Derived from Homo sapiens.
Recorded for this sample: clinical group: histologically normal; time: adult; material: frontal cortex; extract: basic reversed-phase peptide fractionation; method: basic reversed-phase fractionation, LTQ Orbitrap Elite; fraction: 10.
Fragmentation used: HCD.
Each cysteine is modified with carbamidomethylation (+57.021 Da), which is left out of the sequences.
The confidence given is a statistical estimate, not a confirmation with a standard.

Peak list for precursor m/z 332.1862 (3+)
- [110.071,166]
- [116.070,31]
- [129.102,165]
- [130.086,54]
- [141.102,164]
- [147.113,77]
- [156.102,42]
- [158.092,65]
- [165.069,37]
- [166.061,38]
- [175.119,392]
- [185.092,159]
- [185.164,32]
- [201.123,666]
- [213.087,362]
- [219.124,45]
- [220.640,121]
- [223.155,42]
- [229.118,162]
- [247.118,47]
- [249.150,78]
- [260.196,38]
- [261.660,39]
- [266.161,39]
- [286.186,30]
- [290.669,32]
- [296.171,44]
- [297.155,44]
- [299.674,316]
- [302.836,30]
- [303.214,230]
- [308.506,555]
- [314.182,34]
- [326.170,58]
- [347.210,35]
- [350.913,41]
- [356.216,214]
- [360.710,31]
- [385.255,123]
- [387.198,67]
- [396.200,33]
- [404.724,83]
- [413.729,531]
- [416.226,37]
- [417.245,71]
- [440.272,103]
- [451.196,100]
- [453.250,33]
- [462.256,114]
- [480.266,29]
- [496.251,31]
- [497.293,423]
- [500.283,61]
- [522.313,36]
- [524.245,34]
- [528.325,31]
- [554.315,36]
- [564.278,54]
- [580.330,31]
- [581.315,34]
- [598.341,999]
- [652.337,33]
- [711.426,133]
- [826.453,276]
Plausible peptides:
  APDITGHKR: very strong, 99%
Chemical formula: C42H71N15O13
Theoretical neutral mass: 993.5356 Da
Mass error: +1.2 ppm
Intensity explained: 80%
Cleavages seen: 8 of 8
Protein match: Neuroplastin (NPTN, Q9Y639)
Protein positions: 237-245
Taxon: Homo sapiens
Precursor neutral mass: 993.537 Da
Peaks accounted for:
110.071 H immonium
141.102 a2
158.092 y1-NH3
175.119 y1
185.092 internal PD-CO
201.123 internal DI-CO
213.087 internal PD
220.640 y3++
229.118 internal DI
249.150 y4++
266.161 internal HK
286.186 y2-NH3
290.669 y5-H2O++
299.674 y5++
303.214 y2
308.506 y8+++
326.170 internal PDI
347.210 y6-H2O++
356.216 y6++
404.724 y7-H2O++
413.729 y7++
440.272 y3
453.250 y8-H2O++
462.256 y8++
480.266 y4-NH3
497.293 y4
580.330 y5-H2O
581.315 y5-NH3
598.341 y5
711.426 y6
826.453 y7